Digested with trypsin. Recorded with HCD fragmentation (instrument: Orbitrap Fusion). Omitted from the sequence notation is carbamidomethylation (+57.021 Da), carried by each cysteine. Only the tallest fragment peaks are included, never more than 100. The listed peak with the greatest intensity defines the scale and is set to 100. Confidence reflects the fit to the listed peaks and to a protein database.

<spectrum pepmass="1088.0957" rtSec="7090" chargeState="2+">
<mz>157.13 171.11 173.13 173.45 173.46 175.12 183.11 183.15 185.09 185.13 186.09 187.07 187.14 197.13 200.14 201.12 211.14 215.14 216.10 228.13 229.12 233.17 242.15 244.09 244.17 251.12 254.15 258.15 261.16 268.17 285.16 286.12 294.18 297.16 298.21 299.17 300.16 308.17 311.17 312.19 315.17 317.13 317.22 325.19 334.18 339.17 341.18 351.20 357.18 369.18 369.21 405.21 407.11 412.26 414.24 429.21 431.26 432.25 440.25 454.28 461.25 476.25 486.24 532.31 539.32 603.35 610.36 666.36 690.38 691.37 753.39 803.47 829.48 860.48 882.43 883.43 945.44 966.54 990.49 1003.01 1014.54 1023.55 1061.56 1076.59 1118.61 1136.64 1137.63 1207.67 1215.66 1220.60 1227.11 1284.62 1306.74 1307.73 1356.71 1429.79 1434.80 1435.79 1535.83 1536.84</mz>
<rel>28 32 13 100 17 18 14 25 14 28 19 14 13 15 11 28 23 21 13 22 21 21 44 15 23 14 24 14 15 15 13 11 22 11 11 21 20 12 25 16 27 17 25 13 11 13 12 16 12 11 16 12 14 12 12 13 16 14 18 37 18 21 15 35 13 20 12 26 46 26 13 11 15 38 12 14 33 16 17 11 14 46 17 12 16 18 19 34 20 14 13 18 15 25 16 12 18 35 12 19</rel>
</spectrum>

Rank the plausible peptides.
IGAMGPLTGAVAIYGISATNGLK - secure

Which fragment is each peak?
171.11,b2
228.13,GAV internal
242.15,b3
258.15,GIS internal
268.17,GPL internal
285.16,NGL internal
286.12,MGP internal
294.18,PLT-18 internal
299.17,GAVA internal
312.19,PLT internal
317.13,GAMG internal
317.22,y3
334.18,IYG internal
369.21,GPLT internal
405.21,AIYG internal
414.24,y4-17
431.26,y4
440.25,PLTGA internal
532.31,y5
539.32,PLTGAV internal
603.35,y6
690.38,y7
803.47,y8
860.48,y9
1023.55,y10
1136.64,y11
1207.67,y12
1306.74,y13
1434.80,y15
1535.83,y16
1536.84,y16 M+1